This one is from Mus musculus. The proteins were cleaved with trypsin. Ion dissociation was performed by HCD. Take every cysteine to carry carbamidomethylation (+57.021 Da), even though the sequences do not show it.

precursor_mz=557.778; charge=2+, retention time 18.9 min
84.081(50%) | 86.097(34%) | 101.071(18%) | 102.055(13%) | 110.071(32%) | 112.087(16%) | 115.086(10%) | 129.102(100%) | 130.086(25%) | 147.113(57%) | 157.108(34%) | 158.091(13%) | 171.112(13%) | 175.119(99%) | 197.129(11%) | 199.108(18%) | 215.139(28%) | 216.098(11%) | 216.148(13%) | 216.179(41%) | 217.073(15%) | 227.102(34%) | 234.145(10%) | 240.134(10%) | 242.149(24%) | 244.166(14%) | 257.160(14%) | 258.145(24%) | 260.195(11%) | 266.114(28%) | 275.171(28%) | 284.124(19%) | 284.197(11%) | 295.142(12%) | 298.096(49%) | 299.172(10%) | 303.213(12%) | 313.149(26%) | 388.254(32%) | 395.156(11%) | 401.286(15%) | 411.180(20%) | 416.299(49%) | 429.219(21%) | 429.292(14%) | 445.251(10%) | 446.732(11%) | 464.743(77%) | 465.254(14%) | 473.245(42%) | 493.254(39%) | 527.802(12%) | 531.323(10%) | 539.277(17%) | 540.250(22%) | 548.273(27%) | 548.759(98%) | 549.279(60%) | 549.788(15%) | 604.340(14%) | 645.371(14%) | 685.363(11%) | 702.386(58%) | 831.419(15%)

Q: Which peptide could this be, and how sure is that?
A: EGPEGNDIRK 99%

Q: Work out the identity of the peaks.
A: y1 at 147.11, y2 at 303.21, y3 at 416.30, y4 at 531.32, y5 at 645.37, y6 at 702.39, y7 at 831.42, y8++ at 464.74, y9++ at 493.25, b3 at 284.12, y1-H2O at 129.10, y1-NH3 at 130.09, y6-NH3 at 685.36, b3-H2O at 266.11, b4-H2O at 395.16, a1 at 102.06, imm K-NH3 at 84.08, imm L/I at 86.10, imm R-NH3 at 112.09

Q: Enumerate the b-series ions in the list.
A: b3.

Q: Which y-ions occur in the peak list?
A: y1, y2, y3, y4, y5, y6, y7, y8 and y9.

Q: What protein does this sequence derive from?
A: AMP deaminase 3 (Ampd3, O08739), residues 721 to 730.

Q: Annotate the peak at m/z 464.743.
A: At m/z 464.743: y8++, corresponding to the last 8 residues (PEGNDIRK), charge 2+.